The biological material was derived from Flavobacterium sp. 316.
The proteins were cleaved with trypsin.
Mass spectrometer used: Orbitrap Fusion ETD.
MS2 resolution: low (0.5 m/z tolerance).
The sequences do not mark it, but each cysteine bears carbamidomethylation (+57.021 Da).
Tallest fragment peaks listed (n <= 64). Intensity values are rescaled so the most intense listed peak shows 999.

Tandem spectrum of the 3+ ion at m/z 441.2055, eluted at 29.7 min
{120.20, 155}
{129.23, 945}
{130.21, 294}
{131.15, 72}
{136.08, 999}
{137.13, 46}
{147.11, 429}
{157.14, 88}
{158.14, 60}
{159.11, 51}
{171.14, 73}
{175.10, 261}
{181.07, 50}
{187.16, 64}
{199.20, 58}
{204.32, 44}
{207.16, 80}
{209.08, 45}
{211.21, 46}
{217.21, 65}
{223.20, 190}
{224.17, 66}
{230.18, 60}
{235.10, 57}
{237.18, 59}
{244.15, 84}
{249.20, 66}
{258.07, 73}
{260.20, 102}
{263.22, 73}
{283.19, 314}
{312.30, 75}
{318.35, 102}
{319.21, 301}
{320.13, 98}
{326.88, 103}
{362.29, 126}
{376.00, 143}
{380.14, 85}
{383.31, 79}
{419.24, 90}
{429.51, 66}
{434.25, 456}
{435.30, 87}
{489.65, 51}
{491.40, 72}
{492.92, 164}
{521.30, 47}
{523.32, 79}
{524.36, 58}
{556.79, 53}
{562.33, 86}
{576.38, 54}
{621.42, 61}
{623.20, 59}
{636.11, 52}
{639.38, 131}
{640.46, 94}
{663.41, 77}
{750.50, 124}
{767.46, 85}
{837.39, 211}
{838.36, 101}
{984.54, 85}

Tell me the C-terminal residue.
R (arginine).

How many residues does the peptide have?
A total of 12 residues.

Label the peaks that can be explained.
136.08 is Imm-Y | 434.25 is y4+ | 147.11 is a2+ | 319.21 is y3+ | 175.10 is y1+ or b2+ | 837.39 is y8+ | 492.92 is y9++ | 120.20 is Imm-F | 376.00 is y7++ | 750.50 is y7+ | 838.36 is y8+ isotope | 419.24 is y8++ | 157.14 is y1-H2O+ or b2-H2O+ | 435.30 is y4+ isotope | 562.33 is y5+ | 984.54 is y9+ | 244.15 is y2-H2O+ | 663.41 is y6+

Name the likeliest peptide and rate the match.
1) SSYFSSTKDGSR - very high, 99%

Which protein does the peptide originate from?
T9SS C-terminal target domain-containing protein (NU08_0578, A0A444W292, Flavobacterium anhuiense), residues 260 to 271; the same sequence is also encoded elsewhere (other genes: 1).

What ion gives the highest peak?
m/z 136.08 is identified as Imm-Y, representing the immonium ion of tyrosine.